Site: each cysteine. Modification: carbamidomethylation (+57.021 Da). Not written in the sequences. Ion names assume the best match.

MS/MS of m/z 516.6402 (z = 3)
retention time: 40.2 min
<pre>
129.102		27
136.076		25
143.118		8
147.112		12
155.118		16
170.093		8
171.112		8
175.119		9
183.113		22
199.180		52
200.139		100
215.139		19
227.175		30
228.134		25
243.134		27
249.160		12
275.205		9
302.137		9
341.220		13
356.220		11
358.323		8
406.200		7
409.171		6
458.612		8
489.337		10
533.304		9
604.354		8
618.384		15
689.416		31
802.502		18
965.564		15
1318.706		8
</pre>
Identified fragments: y1 +K = 147.112, y2 +K = 275.205, y4 +TL = 489.337, y5 +E = 618.384, y6 +A = 689.416, y7 +I = 802.502, y8 +Y = 965.564, y10^2 +LE = 604.354, b2 +NL = 228.134, b3 +L = 341.220, y1-H2O = 129.102, a2 = 200.139, int LL-CO = 199.180, int TL = 215.139, int LL = 227.175, int LE = 243.134, int AET = 302.137, int LLE = 356.220, int LEY = 406.200, imm Y = 136.076
Plausible peptides:
1. NLLLEYIAETLKK - 0.99
Mods: none | Molecular formula: C72H122N16O21 | Monoisotopic mass: 1546.8970 Da | Error: +1.1 ppm | Share of listed intensity explained: 79% | Protein: DNA-directed RNA polymerase subunit (H312_02030, A0A059EZZ3) | Location: 1161-1173 | Precursor neutral mass: 1546.899 Da | Stretches of unproven order: N1-L2, L4-E5, T10-L11

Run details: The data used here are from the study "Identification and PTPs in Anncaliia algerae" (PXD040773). The sample was taken from Anncaliia algerae. The sample: material: purified polar tubes from germinated spores; extract: sequential extract: 2.5% SDS, then 2.5% SDS with 100 mM DTT. The peptides come from proteins digested with trypsin. Instrument: Q Exactive HF (fragmentation by HCD).